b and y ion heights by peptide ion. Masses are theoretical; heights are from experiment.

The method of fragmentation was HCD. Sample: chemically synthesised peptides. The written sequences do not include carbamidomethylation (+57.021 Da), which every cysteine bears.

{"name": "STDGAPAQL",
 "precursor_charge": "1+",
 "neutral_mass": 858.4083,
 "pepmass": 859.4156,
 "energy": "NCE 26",
 "x": [260.16, 304.11, 331.20, 361.14, 428.25, 432.17, 499.29, 529.23, 556.31, 600.26, 671.34, 728.32],
 "relInt": [87, 3, 18, 7, 1000, 59, 29, 18, 16, 67, 15, 86],
 "assignment": ["y2", "b3", "y3", "b4", "y4", "b5", "y5", "b6", "y6", "b7", "y7", "b8"]}

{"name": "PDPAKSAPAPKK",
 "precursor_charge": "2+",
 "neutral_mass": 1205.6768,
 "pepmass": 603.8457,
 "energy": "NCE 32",
 "x": [147.11, 213.09, 275.21, 310.14, 372.26, 381.18, 413.76, 449.28, 497.81, 509.27, 530.79, 540.35, 555.32, 596.30, 611.39, 667.34, 698.42, 826.51, 835.43, 897.55, 994.60, 1109.63],
 "relInt": [57, 222, 16, 35, 177, 55, 41, 40, 1000, 47, 16, 157, 89, 19, 85, 43, 270, 156, 104, 102, 330, 43],
 "assignment": ["y1", "b2", "y2", "b3", "y3", "b4", "y8++", "y9++", "y10++", "b5", "b11++", "y5", "y11++", "b6", "y6", "b7", "y7", "y8", "b9", "y9", "y10", "y11"]}

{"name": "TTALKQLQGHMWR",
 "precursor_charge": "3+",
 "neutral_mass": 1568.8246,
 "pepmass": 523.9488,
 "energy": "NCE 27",
 "x": [175.12, 203.10, 274.14, 315.15, 343.66, 361.20, 464.23, 492.24, 528.26, 539.80, 592.31, 629.30, 648.85, 684.37, 686.32, 734.90, 814.38, 927.46, 1055.52],
 "relInt": [50, 231, 55, 32, 46, 33, 55, 95, 88, 51, 385, 72, 274, 1000, 261, 153, 96, 62, 70],
 "assignment": ["y1", "b2", "b3", "y4++", "y5++", "y2", "y7++", "y3", "y8++", "b10++", "y9++", "y4", "y10++", "y11++", "y5", "y12++", "y6", "y7", "y8"]}

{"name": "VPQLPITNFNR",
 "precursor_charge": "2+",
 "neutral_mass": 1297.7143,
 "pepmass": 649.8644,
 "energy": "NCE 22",
 "x": [175.12, 197.13, 325.19, 431.23, 438.27, 550.27, 551.80, 600.33, 648.41, 651.32, 764.40, 861.46, 974.54, 1102.60],
 "relInt": [29, 79, 178, 74, 509, 21, 69, 874, 38, 36, 30, 1000, 131, 119],
 "assignment": ["y1", "b2", "b3", "y7++", "b4", "y4", "y9++", "y10++", "b6", "y5", "y6", "y7", "y8", "y9"]}

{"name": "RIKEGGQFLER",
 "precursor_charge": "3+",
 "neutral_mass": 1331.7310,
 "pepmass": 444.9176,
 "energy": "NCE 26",
 "x": [175.12, 199.65, 209.13, 264.17, 270.19, 282.66, 292.68, 304.16, 321.19, 346.69, 375.20, 385.22, 398.29, 417.25, 458.75, 515.30, 527.33, 532.28, 564.31, 579.82, 584.35, 588.82, 641.37, 692.37, 749.39, 769.43, 806.42, 916.50, 935.46],
 "relInt": [290, 6, 14, 123, 195, 104, 105, 266, 69, 41, 8, 149, 142, 660, 171, 75, 97, 59, 1000, 140, 68, 94, 117, 104, 73, 108, 119, 13, 34],
 "assignment": ["y1", "b3++", "y3++", "b4++", "b2", "y4++", "b5++", "y2", "b6++", "y5++", "y6++", "b7++", "b3", "y3", "b8++", "b9++", "b4", "y9++", "y4", "b10++", "b5", "y10++", "b6", "y5", "y6", "b7", "y7", "b8", "y8"]}